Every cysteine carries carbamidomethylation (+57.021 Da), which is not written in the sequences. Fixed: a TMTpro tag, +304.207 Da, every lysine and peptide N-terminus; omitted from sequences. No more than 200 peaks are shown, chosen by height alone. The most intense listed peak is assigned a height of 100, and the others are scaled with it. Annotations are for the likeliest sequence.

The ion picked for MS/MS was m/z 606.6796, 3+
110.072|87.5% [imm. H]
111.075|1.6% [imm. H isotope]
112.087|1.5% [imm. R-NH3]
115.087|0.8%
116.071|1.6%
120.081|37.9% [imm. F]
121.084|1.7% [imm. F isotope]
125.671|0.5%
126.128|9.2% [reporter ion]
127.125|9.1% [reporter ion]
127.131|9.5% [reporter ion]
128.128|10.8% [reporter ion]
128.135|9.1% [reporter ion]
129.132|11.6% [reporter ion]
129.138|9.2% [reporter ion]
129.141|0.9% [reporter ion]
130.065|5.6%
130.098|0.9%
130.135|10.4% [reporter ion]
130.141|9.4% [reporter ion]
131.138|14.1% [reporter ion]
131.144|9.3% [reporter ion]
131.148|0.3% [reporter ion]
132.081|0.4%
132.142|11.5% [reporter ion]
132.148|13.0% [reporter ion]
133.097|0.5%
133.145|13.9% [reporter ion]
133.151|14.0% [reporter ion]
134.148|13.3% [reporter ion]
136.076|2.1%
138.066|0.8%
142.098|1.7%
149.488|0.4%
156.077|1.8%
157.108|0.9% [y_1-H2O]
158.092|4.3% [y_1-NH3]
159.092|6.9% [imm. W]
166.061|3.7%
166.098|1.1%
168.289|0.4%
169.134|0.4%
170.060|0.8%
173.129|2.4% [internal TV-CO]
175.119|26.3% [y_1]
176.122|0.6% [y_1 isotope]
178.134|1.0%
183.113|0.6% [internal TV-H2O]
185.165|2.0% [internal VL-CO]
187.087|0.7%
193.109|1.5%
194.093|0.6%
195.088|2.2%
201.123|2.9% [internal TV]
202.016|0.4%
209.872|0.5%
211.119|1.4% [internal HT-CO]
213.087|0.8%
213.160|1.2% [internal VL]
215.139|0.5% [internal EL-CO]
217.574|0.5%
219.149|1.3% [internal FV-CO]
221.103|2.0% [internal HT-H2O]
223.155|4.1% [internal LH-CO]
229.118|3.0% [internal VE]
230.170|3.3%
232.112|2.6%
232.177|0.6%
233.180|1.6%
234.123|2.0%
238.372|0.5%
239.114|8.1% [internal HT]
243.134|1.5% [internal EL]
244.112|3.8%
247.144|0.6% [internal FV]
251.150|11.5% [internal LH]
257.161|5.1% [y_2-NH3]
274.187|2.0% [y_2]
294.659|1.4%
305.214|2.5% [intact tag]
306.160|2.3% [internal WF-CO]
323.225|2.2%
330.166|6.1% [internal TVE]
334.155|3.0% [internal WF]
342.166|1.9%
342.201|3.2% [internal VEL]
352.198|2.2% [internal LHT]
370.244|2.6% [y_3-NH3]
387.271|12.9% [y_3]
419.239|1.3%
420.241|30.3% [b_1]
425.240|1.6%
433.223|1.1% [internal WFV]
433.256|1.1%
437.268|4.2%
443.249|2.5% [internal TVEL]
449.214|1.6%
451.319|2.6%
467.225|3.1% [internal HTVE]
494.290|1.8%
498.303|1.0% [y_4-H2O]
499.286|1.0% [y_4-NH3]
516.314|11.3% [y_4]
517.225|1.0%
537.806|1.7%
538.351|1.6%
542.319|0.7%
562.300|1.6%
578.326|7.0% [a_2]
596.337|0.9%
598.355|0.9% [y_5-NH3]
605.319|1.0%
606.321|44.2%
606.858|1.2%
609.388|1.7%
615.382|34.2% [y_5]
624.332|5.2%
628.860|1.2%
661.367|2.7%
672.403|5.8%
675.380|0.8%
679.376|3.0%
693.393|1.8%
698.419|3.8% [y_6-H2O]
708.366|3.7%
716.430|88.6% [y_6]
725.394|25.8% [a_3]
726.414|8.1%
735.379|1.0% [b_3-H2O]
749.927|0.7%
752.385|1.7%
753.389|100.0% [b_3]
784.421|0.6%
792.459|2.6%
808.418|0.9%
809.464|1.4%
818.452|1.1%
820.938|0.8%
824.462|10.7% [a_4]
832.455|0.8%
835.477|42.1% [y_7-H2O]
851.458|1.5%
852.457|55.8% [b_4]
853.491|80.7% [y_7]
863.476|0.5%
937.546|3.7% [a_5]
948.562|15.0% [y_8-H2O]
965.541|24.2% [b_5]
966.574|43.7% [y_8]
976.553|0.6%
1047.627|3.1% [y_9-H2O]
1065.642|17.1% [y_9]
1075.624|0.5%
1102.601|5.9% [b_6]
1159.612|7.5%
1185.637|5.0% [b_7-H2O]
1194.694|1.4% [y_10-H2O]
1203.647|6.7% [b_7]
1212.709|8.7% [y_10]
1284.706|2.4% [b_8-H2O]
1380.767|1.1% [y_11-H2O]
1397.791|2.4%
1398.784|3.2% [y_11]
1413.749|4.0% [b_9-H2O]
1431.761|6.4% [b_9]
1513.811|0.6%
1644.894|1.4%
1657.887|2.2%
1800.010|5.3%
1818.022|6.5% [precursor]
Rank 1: DWFVLHTVELVR
Assignment confidence: secure
PTMs: only the fixed ones; Formula: C80[13C]7H133N19[15N]2O21; Mass error: +0.5 ppm; Explained intensity: 85%; Bond coverage: 11 of 11; Organism: Python bivittatus; Order taken from the database: none

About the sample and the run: Sampled organism(s): Python bivittatus. The sample: material: heart ventricle tissue; mixed: pooled feeding timepoints (TMT multiplex). The proteins were cleaved with trypsin. The data come from Q Exactive HF-X. The peak lists were processed by MaxQuant, which moves fragments of known charge to their 1+ m/z.